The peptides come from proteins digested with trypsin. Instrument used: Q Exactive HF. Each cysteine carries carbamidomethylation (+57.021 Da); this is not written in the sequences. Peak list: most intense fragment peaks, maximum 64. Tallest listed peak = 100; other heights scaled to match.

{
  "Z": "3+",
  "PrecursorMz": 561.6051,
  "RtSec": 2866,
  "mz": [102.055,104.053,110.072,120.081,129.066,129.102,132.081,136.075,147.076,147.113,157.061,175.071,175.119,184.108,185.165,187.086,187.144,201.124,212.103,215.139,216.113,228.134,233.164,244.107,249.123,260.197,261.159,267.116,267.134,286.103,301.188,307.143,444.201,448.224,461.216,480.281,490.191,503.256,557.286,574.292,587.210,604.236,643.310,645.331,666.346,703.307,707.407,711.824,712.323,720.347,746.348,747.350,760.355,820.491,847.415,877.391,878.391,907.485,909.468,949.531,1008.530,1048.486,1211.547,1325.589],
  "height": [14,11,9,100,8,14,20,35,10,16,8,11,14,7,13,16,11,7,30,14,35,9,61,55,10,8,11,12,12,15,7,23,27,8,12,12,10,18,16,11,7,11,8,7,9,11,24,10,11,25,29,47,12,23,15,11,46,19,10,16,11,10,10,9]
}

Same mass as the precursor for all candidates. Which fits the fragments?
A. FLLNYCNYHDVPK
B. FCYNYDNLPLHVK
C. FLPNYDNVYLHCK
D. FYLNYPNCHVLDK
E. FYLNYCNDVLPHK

Select C (FLPNYDNVYLHCK). Looking at matched b and y ions, we get 3 for A, 2 for B, 10 for C, 1 for D and 1 for E.

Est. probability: 99%
Annotated peaks: 110.072 = immonium H, 120.081 = immonium F, 129.102 = y1-H2O, 136.075 = immonium Y, 147.113 = y1, 233.164 = a2, 261.159 = b2, 307.143 = y2, 444.201 = y3, 490.191 = int. PNYD, 557.286 = y4, 604.236 = int. PNYDN, 703.307 = y11-NH3^2, 711.824 = y11^2, 712.323 = y11^2 M+1, 720.347 = y5, 1048.486 = y8, 1211.547 = y9, 1325.589 = y10